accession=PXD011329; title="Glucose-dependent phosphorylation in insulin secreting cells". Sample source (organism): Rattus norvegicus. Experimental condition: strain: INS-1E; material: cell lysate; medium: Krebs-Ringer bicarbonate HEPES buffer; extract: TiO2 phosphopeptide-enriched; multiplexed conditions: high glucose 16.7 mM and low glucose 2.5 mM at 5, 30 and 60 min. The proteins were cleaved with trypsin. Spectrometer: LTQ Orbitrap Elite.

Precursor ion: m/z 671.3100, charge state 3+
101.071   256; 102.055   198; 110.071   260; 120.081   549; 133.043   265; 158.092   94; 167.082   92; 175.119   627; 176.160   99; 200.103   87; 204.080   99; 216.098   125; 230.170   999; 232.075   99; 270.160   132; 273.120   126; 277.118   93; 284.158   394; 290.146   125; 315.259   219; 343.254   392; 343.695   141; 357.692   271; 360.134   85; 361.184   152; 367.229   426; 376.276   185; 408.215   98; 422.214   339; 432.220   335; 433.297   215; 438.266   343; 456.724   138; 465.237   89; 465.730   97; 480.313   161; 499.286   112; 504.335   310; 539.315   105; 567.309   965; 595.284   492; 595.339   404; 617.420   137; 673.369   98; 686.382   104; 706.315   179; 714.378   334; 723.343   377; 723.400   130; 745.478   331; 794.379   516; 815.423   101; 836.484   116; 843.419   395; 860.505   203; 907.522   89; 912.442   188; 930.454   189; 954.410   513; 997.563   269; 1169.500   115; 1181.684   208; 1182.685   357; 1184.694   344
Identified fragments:
mz,ion
175.119,y1
290.146,y2
361.184,y3
432.220,y4
595.284,y5
723.343,y6
794.379,y7
954.410,y8
1169.500,y10
367.229,b1
438.266,b2
567.309,b3
284.158,b3^2
714.378,b4
357.692,b4^2
843.419,b5
422.214,b5^2
930.454,b6
465.730,b6^2
158.092,y1-17
273.120,y2-17
706.315,y6-17
912.442,b6-18
456.724,b6-18^2
539.315,a3
686.382,a4
815.423,a5
200.103,internal AQ
204.080,internal C[+57.0215]A-28
216.098,internal SQ
232.075,internal C[+57.0215]A
277.118,internal EF
360.134,internal QC[+57.0215]A
101.071,immonium Q
102.055,immonium E
110.071,immonium H
120.081,immonium F
133.043,immonium C(cam)
230.170,tag ion
Sequences that fit:
1. [+229.1629]-HAEFESQC[+57.0215]AQYAADR (prob. 99%)
Elemental formula: C82[13C]4H127N24[15N]O29S; Precursor error: +1.2 ppm; Protein match: Neurobeachin (Nbea, A0A8I6AP41); Position in protein: 1989-2003; Order not fixed by the main ion series: none